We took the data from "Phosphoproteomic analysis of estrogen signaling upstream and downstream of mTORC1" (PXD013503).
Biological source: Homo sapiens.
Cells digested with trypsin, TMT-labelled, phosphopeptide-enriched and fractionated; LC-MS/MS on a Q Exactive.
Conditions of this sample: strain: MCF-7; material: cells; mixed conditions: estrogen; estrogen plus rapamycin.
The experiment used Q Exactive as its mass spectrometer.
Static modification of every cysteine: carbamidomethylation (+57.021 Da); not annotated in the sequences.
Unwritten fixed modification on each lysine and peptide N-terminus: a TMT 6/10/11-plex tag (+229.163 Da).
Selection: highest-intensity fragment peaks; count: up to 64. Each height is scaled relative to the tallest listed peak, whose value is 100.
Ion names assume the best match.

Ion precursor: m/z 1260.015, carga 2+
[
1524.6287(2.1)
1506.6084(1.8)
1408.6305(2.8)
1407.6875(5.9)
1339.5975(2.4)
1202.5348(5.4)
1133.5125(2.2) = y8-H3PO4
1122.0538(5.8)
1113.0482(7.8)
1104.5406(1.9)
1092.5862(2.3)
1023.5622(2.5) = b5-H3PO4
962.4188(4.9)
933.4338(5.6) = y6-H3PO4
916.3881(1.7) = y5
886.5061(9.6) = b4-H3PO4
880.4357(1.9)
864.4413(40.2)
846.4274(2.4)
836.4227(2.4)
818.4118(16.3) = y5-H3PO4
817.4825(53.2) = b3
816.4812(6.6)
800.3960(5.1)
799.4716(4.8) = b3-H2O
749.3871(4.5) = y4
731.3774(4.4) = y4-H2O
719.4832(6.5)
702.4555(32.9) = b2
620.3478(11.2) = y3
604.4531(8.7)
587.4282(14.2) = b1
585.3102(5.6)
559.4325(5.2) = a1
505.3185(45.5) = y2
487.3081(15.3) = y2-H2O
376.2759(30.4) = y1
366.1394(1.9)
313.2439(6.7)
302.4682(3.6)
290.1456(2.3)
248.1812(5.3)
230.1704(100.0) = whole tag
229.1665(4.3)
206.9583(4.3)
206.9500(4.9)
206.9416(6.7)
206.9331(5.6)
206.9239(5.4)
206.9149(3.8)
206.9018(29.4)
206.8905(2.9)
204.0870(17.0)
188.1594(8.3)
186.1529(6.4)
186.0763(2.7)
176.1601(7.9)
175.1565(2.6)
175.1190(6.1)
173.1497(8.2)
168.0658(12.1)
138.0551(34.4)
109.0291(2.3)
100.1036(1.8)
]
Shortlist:
1. KDDS(+79.97)HS(+79.97)AEDS(+79.97)EDEK - 99%
Molecular formula: C85[13C]12H157N21[15N]3O47P3
Calculated mass: 2518.0159 Da
Protein: Nuclear ubiquitous casein and cyclin-dependent kinase substrate 1 (NUCKS1, Q9H1E3)
Species: Homo sapiens
Stretches of unproven order: S4-D9